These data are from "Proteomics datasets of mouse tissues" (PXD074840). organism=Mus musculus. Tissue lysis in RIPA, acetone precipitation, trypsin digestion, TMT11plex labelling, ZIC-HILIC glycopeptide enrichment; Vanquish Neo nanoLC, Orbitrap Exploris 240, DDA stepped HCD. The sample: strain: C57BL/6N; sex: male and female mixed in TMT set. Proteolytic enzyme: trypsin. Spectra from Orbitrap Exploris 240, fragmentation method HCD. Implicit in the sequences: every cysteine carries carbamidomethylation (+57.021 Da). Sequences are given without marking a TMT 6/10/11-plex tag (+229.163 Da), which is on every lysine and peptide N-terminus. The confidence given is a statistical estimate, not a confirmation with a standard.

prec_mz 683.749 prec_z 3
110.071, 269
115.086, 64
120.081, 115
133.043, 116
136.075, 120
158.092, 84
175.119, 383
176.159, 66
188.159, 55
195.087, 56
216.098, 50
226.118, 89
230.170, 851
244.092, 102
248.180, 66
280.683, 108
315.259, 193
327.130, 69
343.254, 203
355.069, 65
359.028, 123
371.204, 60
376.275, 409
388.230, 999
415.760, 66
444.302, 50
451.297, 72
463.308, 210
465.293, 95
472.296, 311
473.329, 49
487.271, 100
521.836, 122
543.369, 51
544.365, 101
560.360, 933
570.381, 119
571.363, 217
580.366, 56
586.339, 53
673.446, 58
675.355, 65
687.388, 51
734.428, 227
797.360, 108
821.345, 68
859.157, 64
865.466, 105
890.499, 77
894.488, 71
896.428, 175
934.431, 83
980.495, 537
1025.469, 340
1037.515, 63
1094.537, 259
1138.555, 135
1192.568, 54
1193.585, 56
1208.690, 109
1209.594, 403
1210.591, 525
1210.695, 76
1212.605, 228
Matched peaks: 120.081: F immonium; 230.170: tag ion; 376.275: y(1)+; 415.760: b(3)++; 465.293: b(4)++; 521.836: b(5)++; 580.366: y(3)+; 894.488: y(7)+
Match: KENVLIGEGAGFK 0.65
Observed mass: 2048.225 Da